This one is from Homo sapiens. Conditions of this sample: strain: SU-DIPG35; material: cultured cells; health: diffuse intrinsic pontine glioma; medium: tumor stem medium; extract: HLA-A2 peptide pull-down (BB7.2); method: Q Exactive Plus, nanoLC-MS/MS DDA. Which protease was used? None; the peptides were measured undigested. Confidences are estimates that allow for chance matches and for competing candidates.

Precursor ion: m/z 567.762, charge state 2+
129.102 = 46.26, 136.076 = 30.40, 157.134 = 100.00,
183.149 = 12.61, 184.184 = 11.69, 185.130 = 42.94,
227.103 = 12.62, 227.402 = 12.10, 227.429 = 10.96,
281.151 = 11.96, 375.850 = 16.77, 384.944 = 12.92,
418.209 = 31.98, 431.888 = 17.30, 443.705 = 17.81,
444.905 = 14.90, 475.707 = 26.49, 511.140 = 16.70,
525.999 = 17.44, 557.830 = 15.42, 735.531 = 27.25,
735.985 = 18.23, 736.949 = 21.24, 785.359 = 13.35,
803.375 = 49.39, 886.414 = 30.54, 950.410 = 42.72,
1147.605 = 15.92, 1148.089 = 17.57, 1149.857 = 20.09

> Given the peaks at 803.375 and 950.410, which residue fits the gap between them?
That is a gap of 147.035, so it matches methionine (M) with oxidation (residue mass 147.035).

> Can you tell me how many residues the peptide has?
The peptide is 9 residues long.

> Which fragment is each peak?
imm(Y) = 136.076; a2 = 157.134; b2 = 185.130; y2 = 281.151; y3 = 418.209; y7++ = 475.707; y6-H2O = 785.359; y6 = 803.375; y7-CH4SO = 886.414; y7 = 950.410

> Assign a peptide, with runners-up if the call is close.
ALM(+15.99)EQQHYV, probability 99%

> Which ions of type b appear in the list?
b2.

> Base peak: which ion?
m/z 157.134, ion a2, the first 2 residues (AL), charge 1+, minus CO.